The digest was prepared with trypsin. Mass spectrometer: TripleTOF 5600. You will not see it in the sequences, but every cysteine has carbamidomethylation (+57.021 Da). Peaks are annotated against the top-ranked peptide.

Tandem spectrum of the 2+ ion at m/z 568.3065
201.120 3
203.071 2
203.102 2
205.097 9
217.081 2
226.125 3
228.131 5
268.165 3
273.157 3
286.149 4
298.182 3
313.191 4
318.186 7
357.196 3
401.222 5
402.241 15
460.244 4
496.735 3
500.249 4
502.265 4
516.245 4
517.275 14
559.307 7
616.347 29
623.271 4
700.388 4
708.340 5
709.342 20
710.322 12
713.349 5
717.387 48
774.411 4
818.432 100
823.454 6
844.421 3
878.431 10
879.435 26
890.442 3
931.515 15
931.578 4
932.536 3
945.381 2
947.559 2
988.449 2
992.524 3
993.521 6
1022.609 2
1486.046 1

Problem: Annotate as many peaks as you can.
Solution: 402.241 y3+ +VQR; 517.275 y4+ +D; 616.347 y5+ +V; 717.387 y6+ +T; 818.432 y7+ +T; 931.515 y8+ +I; 205.097 b2+ +GF; 318.186 b3+ +I; 286.149 y2-NH3+; 500.249 y4-NH3+; 401.222 b4-H2O+; 502.265 b5-H2O+; 559.307 prec-H2O++; 203.102 TT internal

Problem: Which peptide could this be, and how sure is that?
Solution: GFITTVDVQR (near certain, 99%)

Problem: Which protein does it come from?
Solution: Glycerol-3-phosphate dehydrogenase, mitochondrial (GSONMT00007284001, A0A060XT37), residues 670 to 679; number of other genes with the same peptide: 15.

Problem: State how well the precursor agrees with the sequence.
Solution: The theoretical m/z is 568.3089, which gives an error of -4.3 ppm.

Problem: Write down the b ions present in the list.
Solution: b2 and b3.